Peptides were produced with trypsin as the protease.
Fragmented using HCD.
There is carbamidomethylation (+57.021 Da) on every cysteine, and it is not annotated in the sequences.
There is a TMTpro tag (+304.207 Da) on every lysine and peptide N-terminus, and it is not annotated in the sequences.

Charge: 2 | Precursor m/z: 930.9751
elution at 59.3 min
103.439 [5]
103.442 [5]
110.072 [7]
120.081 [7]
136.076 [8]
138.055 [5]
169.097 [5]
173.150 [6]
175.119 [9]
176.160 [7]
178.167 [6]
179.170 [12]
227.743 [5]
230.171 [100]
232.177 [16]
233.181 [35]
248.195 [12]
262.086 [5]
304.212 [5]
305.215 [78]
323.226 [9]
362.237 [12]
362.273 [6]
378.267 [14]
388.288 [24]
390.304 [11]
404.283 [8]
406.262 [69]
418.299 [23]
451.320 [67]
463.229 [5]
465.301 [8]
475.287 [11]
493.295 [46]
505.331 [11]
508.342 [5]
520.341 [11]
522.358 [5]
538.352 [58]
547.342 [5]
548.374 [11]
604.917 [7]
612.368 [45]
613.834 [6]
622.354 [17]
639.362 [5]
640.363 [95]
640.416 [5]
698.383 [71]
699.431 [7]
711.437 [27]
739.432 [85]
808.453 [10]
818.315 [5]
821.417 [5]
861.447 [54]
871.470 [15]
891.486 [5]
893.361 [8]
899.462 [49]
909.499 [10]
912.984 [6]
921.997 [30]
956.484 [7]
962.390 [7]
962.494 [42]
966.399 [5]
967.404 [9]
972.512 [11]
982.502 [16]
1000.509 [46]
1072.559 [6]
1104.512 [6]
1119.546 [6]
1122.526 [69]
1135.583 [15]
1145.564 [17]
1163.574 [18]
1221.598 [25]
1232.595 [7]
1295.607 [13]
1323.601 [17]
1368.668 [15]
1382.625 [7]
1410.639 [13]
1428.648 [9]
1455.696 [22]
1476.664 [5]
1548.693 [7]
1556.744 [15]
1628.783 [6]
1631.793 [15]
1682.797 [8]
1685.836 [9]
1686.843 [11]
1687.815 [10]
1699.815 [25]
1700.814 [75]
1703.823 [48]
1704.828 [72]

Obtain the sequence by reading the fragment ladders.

With a charge of 2+, the precursor at m/z 930.9751 amounts to 1859.936 Da as a neutral molecule.

y ladder as read from the C-terminus, with water plus a proton (19.018) as the base:
y1 451.320: +432.302 = K(+304.21)
y2 538.352: +87.032 = S
y3 698.383: +160.031 = C(+57.02)
y4 861.447: +163.064 = Y
y5 962.494: +101.047 = T
y6 1122.526: +160.032 = C(+57.02)
y7 1221.598: +99.072 = V
y8 1368.668: +147.070 = F
y9 1455.696: +87.028 = S
From: last y ion; to: whole peptide (MH+); difference: 405.25 = T with the terminal +304.21

Series: b; read from: N-terminus; start: a proton (1.007):
b1 406.262: +405.255 = T with the terminal +304.21
b2 493.295: +87.033 = S
b3 640.363: +147.068 = F
b4 739.432: +99.069 = V
b5 899.462: +160.030 = C(+57.02)
b6 1000.509: +101.047 = T
b7 1163.574: +163.065 = Y
b8 1323.601: +160.027 = C(+57.02)
b9 1410.639: +87.038 = S
Delta (MH+ - H2O - last b): 432.29 = K(+304.21)

The matched sequence, TSFVCTYCSK, has a theoretical mass of 1859.941 Da.

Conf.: secure, 99%
Ions assigned:
* 120.081 = imm F
* 136.076 = imm Y
* 262.086 = int(CT)
* 305.215 = whole tag
* 378.267 = a1
* 406.262 = b1
* 451.320 = y1
* 465.301 = a2
* 475.287 = b2-H2O
* 493.295 = b2
* 520.341 = y2-H2O
* 538.352 = y2
* 612.368 = a3
* 622.354 = b3-H2O
* 640.363 = b3
* 698.383 = y3
* 711.437 = a4
* 739.432 = b4
* 861.447 = y4
* 871.470 = a5
* 899.462 = b5
* 962.494 = y5
* 972.512 = a6
* 982.502 = b6-H2O
* 1000.509 = b6
* 1104.512 = y6-H2O
* 1122.526 = y6
* 1135.583 = a7
* 1145.564 = b7-H2O
* 1163.574 = b7
* 1221.598 = y7
* 1295.607 = a8
* 1323.601 = b8
* 1368.668 = y8
* 1410.639 = b9
* 1455.696 = y9